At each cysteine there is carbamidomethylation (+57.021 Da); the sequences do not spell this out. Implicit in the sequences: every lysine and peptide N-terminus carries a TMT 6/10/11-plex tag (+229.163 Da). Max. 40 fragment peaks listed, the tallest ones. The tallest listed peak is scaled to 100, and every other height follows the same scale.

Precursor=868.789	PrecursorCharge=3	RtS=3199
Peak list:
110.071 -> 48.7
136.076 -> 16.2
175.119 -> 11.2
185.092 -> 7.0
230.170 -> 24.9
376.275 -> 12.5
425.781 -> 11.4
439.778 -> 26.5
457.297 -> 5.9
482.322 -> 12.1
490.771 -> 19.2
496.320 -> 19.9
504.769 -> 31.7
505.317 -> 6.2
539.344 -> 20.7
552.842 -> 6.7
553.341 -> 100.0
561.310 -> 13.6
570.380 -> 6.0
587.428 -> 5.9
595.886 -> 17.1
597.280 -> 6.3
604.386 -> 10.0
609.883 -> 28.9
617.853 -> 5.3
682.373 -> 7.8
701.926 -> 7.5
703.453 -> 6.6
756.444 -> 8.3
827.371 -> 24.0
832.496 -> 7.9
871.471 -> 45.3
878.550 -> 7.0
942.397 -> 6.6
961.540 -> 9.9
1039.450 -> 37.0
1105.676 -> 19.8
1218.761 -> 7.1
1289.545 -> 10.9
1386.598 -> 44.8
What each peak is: y1 175.119 | y4 597.280 | y6 827.371 | y7 942.397 | y8 1039.450 | y10 1289.545 | y11 1386.598 | b1 587.428 | b3 878.550 | b3^2+ 439.778 | b4^2+ 496.320 | b5 1105.676 | b5^2+ 553.341 | b6 1218.761 | b6^2+ 609.883 | b8^2+ 701.926 | PS internal 185.092 | Imm-Y 136.076 | intact tag 230.170
Proposed peptide: KYQLNLPSYPDTECVYR
Probability: 99%
PTMs: only the fixed ones
Elemental formula: C112[13C]8H184N26[15N]2O34S
Monoisotopic mass: 2603.3460 Da
Matched intensity: 57%
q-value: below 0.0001
Protein: NAD(P)H-hydrate epimerase (Naxe, Q8K4Z3)
Observed mass: 2603.345 Da
Order taken from the database: Y2-Q3, T12-E13, C14-Y16

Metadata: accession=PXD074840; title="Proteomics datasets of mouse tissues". The sample was obtained from Mus musculus. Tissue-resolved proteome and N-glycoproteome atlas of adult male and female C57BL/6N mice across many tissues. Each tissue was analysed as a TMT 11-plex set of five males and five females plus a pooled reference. Experimental condition: strain: C57BL/6N; sex: male and female mixed in TMT set. The proteins underwent trypsin digestion. Note that the data were acquired on Orbitrap Exploris 240 with HCD fragmentation.